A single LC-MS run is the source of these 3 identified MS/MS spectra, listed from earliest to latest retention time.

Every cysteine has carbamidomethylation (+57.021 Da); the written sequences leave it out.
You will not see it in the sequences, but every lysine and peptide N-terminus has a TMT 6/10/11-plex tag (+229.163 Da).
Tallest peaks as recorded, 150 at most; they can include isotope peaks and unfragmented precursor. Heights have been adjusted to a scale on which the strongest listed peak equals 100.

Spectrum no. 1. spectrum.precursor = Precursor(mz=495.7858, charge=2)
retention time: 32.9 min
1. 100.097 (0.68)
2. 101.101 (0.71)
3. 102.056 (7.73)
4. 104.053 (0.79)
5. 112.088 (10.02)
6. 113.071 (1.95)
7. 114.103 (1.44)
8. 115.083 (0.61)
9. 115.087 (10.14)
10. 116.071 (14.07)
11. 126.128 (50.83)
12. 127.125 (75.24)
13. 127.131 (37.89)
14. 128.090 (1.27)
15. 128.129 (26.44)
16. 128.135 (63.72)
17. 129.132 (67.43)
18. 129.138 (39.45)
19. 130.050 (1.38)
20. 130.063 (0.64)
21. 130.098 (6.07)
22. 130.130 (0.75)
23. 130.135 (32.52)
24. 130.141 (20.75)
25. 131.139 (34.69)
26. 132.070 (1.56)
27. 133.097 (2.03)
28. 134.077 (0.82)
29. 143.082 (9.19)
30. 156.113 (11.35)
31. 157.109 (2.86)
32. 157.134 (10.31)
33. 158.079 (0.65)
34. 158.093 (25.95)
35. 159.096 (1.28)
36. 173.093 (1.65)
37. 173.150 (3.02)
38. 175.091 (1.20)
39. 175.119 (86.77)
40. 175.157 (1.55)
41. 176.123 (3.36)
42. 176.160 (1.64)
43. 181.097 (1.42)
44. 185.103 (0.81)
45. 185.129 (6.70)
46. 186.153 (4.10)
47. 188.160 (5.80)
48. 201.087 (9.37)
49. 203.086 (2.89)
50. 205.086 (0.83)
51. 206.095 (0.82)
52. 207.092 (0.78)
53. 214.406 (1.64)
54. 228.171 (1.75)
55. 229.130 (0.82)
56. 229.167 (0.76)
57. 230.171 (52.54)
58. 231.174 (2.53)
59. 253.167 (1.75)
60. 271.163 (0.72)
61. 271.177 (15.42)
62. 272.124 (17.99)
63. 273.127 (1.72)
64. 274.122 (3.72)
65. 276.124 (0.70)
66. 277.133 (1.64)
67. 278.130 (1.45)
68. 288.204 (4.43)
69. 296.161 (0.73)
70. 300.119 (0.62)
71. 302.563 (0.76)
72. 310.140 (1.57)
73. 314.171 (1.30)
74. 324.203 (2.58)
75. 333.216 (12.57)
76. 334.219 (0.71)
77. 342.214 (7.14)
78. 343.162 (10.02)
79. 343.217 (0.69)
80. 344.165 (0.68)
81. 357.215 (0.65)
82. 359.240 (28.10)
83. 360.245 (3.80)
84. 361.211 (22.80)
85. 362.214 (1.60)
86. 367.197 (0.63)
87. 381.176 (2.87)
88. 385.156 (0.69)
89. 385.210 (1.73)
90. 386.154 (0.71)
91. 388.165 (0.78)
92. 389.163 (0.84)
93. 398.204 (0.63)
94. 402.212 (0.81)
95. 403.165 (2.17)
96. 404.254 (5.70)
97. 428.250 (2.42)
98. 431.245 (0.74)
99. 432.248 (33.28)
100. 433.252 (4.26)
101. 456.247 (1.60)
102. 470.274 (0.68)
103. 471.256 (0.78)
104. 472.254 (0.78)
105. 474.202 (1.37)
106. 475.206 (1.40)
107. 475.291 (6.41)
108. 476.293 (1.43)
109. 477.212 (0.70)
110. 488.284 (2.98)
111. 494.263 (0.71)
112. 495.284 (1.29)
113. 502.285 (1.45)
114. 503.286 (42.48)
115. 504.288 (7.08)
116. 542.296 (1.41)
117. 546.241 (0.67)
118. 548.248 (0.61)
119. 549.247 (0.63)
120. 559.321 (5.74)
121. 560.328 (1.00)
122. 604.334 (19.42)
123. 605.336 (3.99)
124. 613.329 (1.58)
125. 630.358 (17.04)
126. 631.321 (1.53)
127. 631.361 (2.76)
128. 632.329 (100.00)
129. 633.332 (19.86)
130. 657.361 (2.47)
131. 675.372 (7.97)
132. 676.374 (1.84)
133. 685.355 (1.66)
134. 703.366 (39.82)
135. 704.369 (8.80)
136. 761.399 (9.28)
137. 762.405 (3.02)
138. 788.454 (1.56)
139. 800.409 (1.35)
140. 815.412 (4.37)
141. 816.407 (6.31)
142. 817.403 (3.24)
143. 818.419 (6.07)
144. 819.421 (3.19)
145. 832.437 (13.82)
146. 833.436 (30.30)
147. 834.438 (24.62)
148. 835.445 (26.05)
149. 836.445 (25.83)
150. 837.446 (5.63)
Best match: MAAEALR
P(correct): 0.99
Intensity explained: 80% | Bonds covered: 6 of 6 | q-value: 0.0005 | Residues whose order the peaks leave open: none
Marked peaks:
102.056 → imm(E)
104.053 → imm(M)
112.088 → imm(R-NH3)
115.087 → internal-AA-CO
126.128 → tag reporter
127.125 → tag reporter
127.131 → tag reporter
128.129 → tag reporter
128.135 → tag reporter
129.132 → tag reporter
129.138 → tag reporter
130.130 → tag reporter
130.135 → tag reporter
130.141 → tag reporter
131.139 → tag reporter
143.082 → internal-AA
157.109 → y1-H2O
157.134 → internal-AL-CO
158.093 → y1-NH3
159.096 → y1-NH3 M+1
173.093 → internal-AE-CO
175.119 → y1
176.123 → y1 M+1
185.129 → internal-AL
201.087 → internal-AE
230.171 → whole tag
231.174 → whole tag M+1
271.177 → y2-NH3
272.124 → internal-AAE
273.127 → internal-AAE M+1
288.204 → y2
296.161 → internal-EAL-H2O
314.171 → internal-EAL
333.216 → a1
334.219 → a1 M+1
342.214 → y3-NH3
343.162 → internal-AAEA
343.217 → y3-NH3 M+1
344.165 → internal-AAEA M+1
359.240 → y3
360.245 → y3 M+1
361.211 → b1
362.214 → b1 M+1
385.210 → internal-AEAL
404.254 → a2
432.248 → b2
433.252 → b2 M+1
470.274 → y4-H2O
471.256 → y4-NH3
475.291 → a3
476.293 → a3 M+1
488.284 → y4
503.286 → b3
504.288 → b3 M+1
542.296 → y5-NH3
559.321 → y5
560.328 → y5 M+1
604.334 → a4
605.336 → a4 M+1
613.329 → y6-NH3
630.358 → y6
631.361 → y6 M+1
632.329 → b4
633.332 → b4 M+1
675.372 → a5
676.374 → a5 M+1
685.355 → b5-H2O
703.366 → b5
704.369 → b5 M+1

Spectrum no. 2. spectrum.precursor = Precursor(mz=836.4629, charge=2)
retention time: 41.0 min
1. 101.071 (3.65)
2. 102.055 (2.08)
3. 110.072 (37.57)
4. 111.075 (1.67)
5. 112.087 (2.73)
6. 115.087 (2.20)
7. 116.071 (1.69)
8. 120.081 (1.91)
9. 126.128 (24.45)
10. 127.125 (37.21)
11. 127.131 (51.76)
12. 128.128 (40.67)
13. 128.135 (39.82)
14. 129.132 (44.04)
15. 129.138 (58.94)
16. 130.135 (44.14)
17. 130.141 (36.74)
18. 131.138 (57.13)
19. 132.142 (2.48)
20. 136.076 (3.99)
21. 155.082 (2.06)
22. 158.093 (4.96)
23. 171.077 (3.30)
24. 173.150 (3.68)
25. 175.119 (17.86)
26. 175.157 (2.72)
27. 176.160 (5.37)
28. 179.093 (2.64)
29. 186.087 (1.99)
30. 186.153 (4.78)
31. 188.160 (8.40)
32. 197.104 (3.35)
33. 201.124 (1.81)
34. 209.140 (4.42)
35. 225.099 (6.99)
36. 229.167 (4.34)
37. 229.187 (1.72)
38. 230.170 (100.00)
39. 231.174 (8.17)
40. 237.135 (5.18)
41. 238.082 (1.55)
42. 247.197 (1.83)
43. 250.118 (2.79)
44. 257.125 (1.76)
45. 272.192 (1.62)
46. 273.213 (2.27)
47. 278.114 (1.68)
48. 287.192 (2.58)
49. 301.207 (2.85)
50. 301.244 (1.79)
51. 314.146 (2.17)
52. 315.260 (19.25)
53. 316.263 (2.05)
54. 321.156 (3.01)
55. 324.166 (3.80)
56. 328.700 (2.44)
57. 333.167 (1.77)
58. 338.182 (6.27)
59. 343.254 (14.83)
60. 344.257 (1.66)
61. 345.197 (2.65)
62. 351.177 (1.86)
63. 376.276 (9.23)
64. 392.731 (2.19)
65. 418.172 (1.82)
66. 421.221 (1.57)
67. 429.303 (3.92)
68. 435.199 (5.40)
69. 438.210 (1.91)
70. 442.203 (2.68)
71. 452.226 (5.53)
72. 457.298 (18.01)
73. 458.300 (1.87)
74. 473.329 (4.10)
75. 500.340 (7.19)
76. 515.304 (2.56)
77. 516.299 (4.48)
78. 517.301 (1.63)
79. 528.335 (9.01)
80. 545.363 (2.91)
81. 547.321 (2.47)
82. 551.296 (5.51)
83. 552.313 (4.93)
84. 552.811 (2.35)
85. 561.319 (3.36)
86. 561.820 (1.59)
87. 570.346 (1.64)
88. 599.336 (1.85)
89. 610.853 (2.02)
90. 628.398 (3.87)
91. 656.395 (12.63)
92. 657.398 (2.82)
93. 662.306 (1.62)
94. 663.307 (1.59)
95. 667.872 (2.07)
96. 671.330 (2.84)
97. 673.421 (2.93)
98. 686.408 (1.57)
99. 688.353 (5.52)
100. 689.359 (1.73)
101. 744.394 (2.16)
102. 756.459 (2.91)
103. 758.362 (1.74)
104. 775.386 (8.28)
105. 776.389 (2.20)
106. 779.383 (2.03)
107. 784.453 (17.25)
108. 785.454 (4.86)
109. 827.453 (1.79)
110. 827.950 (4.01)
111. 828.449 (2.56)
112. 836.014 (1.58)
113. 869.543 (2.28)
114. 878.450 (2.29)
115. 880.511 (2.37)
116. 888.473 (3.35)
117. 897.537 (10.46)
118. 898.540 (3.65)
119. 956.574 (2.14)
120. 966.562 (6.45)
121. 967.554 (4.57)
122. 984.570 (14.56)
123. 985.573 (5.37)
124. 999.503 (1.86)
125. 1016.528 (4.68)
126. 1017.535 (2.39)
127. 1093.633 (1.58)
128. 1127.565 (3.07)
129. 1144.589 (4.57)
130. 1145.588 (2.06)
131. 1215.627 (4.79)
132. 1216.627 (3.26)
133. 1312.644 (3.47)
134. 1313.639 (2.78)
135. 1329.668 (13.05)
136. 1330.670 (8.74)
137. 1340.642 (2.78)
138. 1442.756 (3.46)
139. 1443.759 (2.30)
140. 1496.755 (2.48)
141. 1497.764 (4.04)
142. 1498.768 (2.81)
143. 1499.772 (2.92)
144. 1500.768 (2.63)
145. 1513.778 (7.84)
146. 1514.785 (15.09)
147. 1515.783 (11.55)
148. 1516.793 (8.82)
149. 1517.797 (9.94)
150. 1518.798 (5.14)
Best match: INAQQLSHVNYR
P(correct): 0.99
Intensity explained: 82% | Bonds covered: 11 of 11 | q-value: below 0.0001 | Residues whose order the peaks leave open: none
Marked peaks:
101.071 → imm(Q)
110.072 → imm(H)
111.075 → imm(H) M+1
112.087 → imm(R-NH3)
126.128 → tag reporter
127.125 → tag reporter
127.131 → tag reporter
128.128 → tag reporter
128.135 → tag reporter
129.132 → tag reporter
129.138 → tag reporter
130.135 → tag reporter
130.141 → tag reporter
131.138 → tag reporter
132.142 → tag reporter M+1
136.076 → imm(Y)
158.093 → y1-NH3
175.119 → y1
186.087 → internal-NA
197.104 → internal-SH-CO
201.124 → internal-LS
209.140 → internal-HV-CO
225.099 → internal-SH
230.170 → whole tag
231.174 → whole tag M+1
237.135 → internal-HV
250.118 → internal-NY-CO
257.125 → internal-QQ
278.114 → internal-NY
314.146 → internal-NAQ
315.260 → a1
316.263 → a1 M+1
321.156 → y2-NH3
324.166 → internal-SHV
338.182 → y2
343.254 → b1
344.257 → b1 M+1
351.177 → internal-HVN
429.303 → a2
435.199 → y3-NH3
438.210 → internal-SHVN
442.203 → internal-NAQQ
452.226 → y3
457.298 → b2
458.300 → b2 M+1
500.340 → a3
528.335 → b3
551.296 → y4
552.313 → b8-H2O++
552.811 → b8-H2O++ M+1
561.319 → b8++
561.820 → b8++ M+1
610.853 → b9++
628.398 → a4
656.395 → b4
657.398 → b4 M+1
667.872 → b10++
671.330 → y5-NH3
688.353 → y5
689.359 → y5 M+1
756.459 → a5
758.362 → y6-NH3
775.386 → y6
776.389 → y6 M+1
784.453 → b5
785.454 → b5 M+1
827.453 → parent-H2O++
827.950 → parent-NH3++
828.449 → parent-NH3++ M+1
869.543 → a6
880.511 → b6-NH3
888.473 → y7
897.537 → b6
898.540 → b6 M+1
956.574 → a7
966.562 → b7-H2O
984.570 → b7
985.573 → b7 M+1
999.503 → y8-NH3
1016.528 → y8
1017.535 → y8 M+1
1127.565 → y9-NH3
1144.589 → y9
1145.588 → y9 M+1
1215.627 → y10
1216.627 → y10 M+1
1312.644 → y11-NH3
1313.639 → y11-NH3 M+1
1329.668 → y11
1330.670 → y11 M+1

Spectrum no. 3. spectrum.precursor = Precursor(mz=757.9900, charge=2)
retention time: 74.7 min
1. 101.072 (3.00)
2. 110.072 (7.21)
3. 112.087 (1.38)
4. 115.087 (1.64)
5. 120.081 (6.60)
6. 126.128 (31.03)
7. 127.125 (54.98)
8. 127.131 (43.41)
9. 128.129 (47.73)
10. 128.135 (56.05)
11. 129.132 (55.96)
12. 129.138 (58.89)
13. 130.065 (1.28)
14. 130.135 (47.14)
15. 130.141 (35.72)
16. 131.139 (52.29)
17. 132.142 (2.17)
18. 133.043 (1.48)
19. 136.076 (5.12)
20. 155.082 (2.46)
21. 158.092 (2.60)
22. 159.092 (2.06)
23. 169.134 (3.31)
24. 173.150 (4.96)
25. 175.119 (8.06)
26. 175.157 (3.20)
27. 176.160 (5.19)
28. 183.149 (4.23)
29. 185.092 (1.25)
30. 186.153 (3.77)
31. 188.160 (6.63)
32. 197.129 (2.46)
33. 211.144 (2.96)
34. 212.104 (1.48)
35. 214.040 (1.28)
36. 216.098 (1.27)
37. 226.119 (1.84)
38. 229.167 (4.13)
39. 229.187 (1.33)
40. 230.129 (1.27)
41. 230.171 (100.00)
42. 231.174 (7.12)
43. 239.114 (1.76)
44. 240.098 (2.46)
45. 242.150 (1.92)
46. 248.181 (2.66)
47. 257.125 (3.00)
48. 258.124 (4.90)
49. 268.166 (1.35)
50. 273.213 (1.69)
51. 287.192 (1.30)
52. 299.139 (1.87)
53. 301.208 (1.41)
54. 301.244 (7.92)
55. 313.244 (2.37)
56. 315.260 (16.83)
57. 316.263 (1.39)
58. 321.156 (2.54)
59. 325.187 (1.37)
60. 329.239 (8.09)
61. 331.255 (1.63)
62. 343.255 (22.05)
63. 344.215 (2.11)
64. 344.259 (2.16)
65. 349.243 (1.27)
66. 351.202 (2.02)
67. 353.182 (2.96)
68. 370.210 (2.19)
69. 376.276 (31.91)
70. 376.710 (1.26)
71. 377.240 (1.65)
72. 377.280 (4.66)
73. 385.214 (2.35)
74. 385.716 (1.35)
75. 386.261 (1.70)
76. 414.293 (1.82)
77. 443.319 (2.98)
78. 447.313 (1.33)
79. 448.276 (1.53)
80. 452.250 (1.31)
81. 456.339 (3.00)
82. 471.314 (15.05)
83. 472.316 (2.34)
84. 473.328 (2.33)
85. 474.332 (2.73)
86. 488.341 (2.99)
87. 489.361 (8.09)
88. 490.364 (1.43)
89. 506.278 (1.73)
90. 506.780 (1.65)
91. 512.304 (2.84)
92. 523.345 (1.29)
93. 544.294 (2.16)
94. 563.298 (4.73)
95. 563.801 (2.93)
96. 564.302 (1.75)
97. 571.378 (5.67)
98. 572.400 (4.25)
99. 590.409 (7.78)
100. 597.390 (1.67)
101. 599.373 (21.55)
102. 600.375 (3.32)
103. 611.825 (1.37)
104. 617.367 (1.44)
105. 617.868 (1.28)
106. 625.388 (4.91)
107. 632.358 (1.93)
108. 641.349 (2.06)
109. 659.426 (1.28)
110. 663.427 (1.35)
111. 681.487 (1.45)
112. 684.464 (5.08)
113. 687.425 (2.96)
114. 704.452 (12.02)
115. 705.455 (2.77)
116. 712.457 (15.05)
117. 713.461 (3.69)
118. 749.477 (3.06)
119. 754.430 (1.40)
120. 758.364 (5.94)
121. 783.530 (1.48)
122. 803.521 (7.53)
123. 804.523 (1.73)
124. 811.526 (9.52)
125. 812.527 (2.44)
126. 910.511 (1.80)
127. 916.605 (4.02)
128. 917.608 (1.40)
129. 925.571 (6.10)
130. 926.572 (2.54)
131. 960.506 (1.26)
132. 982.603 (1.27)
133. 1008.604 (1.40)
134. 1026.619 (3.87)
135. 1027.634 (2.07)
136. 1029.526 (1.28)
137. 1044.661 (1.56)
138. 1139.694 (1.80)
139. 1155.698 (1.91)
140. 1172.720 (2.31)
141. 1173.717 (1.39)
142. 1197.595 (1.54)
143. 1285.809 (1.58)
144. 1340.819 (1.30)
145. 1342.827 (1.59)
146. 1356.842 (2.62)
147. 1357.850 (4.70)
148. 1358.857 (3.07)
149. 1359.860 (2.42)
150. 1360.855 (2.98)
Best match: IQQLVNTLK
P(correct): 0.99
Intensity explained: 78% | Bonds covered: 8 of 8 | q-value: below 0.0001 | Residues whose order the peaks leave open: none
Marked peaks:
101.072 → imm(Q)
126.128 → tag reporter
127.125 → tag reporter
127.131 → tag reporter
128.129 → tag reporter
128.135 → tag reporter
129.132 → tag reporter
129.138 → tag reporter
130.135 → tag reporter
130.141 → tag reporter
131.139 → tag reporter
132.142 → tag reporter M+1
216.098 → internal-NT
230.171 → whole tag
231.174 → whole tag M+1
242.150 → internal-QL
257.125 → internal-QQ
315.260 → a1
316.263 → a1 M+1
343.255 → b1
344.215 → y4-NH3++
344.259 → b1 M+1
370.210 → internal-QQL
376.276 → y1
377.280 → y1 M+1
443.319 → a2
471.314 → b2
472.316 → b2 M+1
489.361 → y2
490.364 → y2 M+1
571.378 → a3
572.400 → y3-H2O
590.409 → y3
599.373 → b3
600.375 → b3 M+1
684.464 → a4
687.425 → y4-NH3
704.452 → y4
705.455 → y4 M+1
712.457 → b4
713.461 → b4 M+1
749.477 → parent-NH3++
783.530 → a5
803.521 → y5
804.523 → y5 M+1
811.526 → b5
812.527 → b5 M+1
916.605 → y6
917.608 → y6 M+1
925.571 → b6
926.572 → b6 M+1
1008.604 → b7-H2O
1026.619 → b7
1044.661 → y7
1139.694 → b8
1155.698 → y8-NH3
1172.720 → y8
1173.717 → y8 M+1

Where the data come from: The sample derives from Mus musculus. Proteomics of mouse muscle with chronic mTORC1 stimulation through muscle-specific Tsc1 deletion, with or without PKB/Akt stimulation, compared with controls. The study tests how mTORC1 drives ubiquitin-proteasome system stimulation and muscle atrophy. Experimental condition: material: skeletal muscle. Cleavage enzyme: trypsin. The peptides were measured on Q Exactive HF.